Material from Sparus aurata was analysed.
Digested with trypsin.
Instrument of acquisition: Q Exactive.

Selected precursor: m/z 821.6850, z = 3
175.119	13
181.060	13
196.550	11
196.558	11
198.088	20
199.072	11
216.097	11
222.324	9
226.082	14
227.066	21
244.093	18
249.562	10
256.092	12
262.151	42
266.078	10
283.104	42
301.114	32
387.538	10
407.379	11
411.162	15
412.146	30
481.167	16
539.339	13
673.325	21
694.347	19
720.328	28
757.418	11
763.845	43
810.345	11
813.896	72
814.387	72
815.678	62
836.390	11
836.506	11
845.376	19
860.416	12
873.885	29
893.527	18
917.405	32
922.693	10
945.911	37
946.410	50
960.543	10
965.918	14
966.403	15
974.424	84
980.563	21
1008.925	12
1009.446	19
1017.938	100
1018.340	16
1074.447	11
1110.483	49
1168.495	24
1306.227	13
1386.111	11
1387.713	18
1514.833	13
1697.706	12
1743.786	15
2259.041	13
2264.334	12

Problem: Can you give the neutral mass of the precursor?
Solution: Neutral mass = 3 × (m/z − 1.00728) = 2462.033 Da.

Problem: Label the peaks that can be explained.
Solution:
175.119,y1
216.097,a2
226.082,b2-18
227.066,b2-17
244.093,b2
262.151,y2
283.104,b3-18
301.114,b3
411.162,b4-18
412.146,b4-17
673.325,y7
720.328,y14^2+
763.845,y15^2+
815.678,prec-18^3+
836.390,y8
845.376,y16^2+
873.885,y17^2+
917.405,y18^2+
945.911,y19^2+
946.410,y19^2+ 13C
965.918,y20-17^2+
974.424,y20^2+
1008.925,y21-18^2+
1017.938,y21^2+
1110.483,y23^2+

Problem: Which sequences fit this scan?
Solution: QDGQSGGSGYSGSESSRYPGGAESR - secure, 99%

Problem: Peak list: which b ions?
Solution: b2 and b3.

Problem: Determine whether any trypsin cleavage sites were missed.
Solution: No cut occurred after R17, so the count is 1.